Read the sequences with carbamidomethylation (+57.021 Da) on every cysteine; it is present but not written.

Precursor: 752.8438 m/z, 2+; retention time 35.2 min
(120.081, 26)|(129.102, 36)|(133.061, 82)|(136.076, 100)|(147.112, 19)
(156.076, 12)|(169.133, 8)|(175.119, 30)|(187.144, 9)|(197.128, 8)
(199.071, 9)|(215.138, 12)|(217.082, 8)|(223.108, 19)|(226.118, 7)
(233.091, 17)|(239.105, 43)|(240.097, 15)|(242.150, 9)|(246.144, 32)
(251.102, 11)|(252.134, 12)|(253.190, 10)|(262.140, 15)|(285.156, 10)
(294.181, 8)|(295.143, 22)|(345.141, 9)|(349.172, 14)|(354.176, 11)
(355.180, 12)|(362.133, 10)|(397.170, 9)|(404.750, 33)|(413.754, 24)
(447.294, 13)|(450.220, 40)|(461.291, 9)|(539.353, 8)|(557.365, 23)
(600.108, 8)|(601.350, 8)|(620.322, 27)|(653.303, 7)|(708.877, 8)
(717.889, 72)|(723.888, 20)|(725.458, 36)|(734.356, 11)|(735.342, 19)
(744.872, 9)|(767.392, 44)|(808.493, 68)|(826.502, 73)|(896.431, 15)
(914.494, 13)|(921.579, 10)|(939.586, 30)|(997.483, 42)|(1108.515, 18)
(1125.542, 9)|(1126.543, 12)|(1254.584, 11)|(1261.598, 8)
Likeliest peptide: YSEQTEFGITSDK
ID confidence: 99%
Next best: none
Chemical formula: C65H97N15O26
Error: +0.1 ppm
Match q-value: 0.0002
Source protein: Inhibitor of nuclear factor kappa-B kinase subunit beta (IKBKB, O14920)
Position in protein: 497-509
Taxon: Homo sapiens
Precursor neutral mass: 1503.673 Da
Fragment annotation:
m/z 120.081: imm. F
m/z 129.102: y1-H2O
m/z 136.076: imm. Y
m/z 147.112: y1
m/z 223.108: a2
m/z 233.091: b2-H2O
m/z 251.102: b2
m/z 262.140: y2
m/z 345.141: int SEQ
m/z 349.172: y3
m/z 362.133: b3-H2O
m/z 450.220: y4
m/z 620.322: y6
m/z 767.392: y7
m/z 896.431: y8
m/z 997.483: y9
m/z 1108.515: y10-NH3
m/z 1125.542: y10
m/z 1126.543: y10 13C
m/z 1254.584: y11

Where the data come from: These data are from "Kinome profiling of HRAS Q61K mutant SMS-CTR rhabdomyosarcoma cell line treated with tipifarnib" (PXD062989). In terms of species, the sample is from Homo sapiens. Recorded for this sample: strain: SMS-CTR; material: rhabdomyosarcoma cell line; genotype: HRAS Q61K mutant; extract: multiplexed kinase inhibitor bead enrichment. Proteolysis was carried out with trypsin. Spectra from Q Exactive HF, fragmentation method HCD.